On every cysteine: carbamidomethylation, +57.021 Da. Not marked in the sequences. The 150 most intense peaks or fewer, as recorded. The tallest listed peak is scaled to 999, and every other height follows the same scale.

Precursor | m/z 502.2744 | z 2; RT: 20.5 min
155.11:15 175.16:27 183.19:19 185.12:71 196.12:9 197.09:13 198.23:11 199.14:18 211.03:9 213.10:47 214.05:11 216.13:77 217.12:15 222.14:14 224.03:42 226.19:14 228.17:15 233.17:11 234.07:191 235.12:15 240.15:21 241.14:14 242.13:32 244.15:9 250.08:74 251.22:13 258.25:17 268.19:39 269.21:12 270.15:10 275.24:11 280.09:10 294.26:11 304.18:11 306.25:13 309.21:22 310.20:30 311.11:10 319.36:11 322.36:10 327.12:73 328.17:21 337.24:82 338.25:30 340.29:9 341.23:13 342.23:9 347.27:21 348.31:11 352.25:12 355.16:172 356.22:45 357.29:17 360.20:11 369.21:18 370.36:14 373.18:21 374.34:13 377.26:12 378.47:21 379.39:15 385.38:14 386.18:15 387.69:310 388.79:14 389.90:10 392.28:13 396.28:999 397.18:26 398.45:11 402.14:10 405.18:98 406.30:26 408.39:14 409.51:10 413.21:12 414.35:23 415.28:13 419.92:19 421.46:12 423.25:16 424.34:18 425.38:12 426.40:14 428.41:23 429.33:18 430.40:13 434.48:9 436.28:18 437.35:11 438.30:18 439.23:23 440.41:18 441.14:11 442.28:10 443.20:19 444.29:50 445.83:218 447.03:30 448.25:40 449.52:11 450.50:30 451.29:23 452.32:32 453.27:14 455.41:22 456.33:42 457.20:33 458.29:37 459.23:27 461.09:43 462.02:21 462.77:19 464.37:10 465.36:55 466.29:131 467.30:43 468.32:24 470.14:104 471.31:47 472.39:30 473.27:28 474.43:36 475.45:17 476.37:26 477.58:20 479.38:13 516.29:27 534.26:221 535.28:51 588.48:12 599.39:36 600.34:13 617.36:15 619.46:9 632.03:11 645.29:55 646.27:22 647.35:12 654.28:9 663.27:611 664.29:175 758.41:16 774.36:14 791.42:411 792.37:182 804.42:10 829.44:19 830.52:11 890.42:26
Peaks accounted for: y1 = 175.16, y3 = 405.18, y4 = 534.26, y5 = 663.27, y6 = 791.42, y6(2+) = 396.28, y7 = 890.42, y7(2+) = 445.83, b2 = 213.10, b4 = 470.14, b5 = 599.39, y4-H2O = 516.29, y5-H2O = 645.29, b4-H2O = 452.32, a2 = 185.12, y3 M+1 = 406.30, y4 M+1 = 535.28, b5 M+1 = 600.34, y5 M+1 = 664.29, y6 M+1 = 792.37
Putative IDs:
1) LVKEETER (99%)
Share of listed intensity explained: 50%; Bond coverage: 6 of 7; Order taken from the database: T6-E7

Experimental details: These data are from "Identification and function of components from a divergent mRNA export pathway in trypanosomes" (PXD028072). Organism: Trypanosoma cruzi Dm28c. Sample conditions: strain: Dm28c; genotype: wild type. Peptides were generated by digestion with trypsin. The peptides were measured on LTQ Orbitrap XL ETD. The fragment scans are low resolution (about ±0.5 m/z).